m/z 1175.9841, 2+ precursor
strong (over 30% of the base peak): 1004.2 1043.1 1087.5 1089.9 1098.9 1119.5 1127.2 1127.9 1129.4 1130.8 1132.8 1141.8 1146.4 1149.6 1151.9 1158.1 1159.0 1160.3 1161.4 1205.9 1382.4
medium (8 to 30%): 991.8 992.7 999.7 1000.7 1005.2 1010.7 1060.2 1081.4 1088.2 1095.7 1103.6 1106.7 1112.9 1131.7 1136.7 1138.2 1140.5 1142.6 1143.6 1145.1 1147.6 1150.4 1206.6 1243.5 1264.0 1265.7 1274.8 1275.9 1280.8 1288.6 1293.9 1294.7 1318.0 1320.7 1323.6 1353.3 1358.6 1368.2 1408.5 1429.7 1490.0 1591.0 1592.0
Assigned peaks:
  1132.8 y20 2+
  1323.6 b12-H2O
Suggested sequence: SQATDEETNTTYSSYEMLSGH
Confidence in the match: low

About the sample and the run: The sample material stems from Selaginella moellendorffii. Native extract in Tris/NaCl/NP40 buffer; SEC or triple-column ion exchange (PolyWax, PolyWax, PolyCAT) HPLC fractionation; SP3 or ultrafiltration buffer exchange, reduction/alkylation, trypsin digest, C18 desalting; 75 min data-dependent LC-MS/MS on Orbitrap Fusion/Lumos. Recorded for this sample: run type: fraction series; material: green tissue; extract: native protein extract, size exclusion chromatography; fraction: SEC fraction 26. Protein cleavage by trypsin. Source instrument: Orbitrap Fusion Lumos. Fragment tolerance: 0.5 m/z.